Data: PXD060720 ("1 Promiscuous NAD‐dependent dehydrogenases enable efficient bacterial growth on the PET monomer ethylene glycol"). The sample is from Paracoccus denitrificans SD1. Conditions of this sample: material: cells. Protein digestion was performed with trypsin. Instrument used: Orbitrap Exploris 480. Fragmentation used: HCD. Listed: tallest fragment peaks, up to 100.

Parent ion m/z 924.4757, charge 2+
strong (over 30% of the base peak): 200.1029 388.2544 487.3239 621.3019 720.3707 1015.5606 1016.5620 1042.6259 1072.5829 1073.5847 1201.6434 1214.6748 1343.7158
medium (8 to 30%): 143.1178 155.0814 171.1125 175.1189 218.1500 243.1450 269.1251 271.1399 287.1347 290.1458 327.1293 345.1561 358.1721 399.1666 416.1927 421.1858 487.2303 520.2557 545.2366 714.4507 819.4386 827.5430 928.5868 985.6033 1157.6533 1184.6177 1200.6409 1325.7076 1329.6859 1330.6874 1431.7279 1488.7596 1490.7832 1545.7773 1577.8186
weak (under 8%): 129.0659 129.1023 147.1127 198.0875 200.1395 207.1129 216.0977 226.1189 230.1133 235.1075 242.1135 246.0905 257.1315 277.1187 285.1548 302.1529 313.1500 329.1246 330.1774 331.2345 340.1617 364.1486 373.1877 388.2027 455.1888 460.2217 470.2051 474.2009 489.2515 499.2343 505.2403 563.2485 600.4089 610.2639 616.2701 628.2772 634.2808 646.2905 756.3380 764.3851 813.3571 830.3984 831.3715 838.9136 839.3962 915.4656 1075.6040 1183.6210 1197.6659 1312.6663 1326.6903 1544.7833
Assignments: 147.1127 y1 +K | 218.1500 y2 +A | 331.2345 y3 +I | 388.2544 y4 +G | 487.3239 y5 +V | 600.4089 y6 +I | 714.4507 y7 +N | 827.5430 y8 +I | 928.5868 y9 +T | 985.6033 y10 +G | 1042.6259 y11 +G | 1157.6533 y12 +D | 1214.6748 y13 +G | 1343.7158 y14 +E | 1490.7832 y15 +F | 1577.8186 y16 +S | 129.0659 b2 +GA | 200.1029 b3 +A | 271.1399 b4 +A | 358.1721 b5 +S | 505.2403 b6 +F | 634.2808 b7 +E | 129.1023 y1-H2O | 200.1395 y2-H2O | 1325.7076 y14-H2O | 1326.6903 y14-NH3 | 340.1617 b5-H2O | 487.2303 b6-H2O | 616.2701 b7-H2O | 243.1450 a4 | 330.1774 a5 | 915.4656 precursor-H2O++ | 198.0875 GGT-H2O internal | 216.0977 GGT internal | 230.1133 AAS internal | 364.1486 SFE internal
Candidate peptides:
- GAAASFEGDGGTINIVGIAK [0.99]
PTMs: none
Molecular formula: C80H130N22O28
Precursor error: -3.1 ppm
Matched intensity: 40%
Bonds covered: 18 of 19
Taxon: Paracoccus denitrificans
Measured neutral mass: 1846.937 Da
Likely co-fragmented peptide: GLMGGTEQGPVVVTVMDR, 2+, precursor 923.46. Ions: 171.1125 b2 | 175.1189 y1 | 290.1458 y2 | 302.1529 b3 | 421.1858 y3 | 520.2557 y4 | 621.3019 y5 | 646.2905 b7 | 720.3707 y6 | 819.4386 y7 | 831.3715 b9 | 1015.5606 y9 | 1072.5829 y10 | 1200.6409 y11 | 1329.6859 y12 | 1544.7833 y15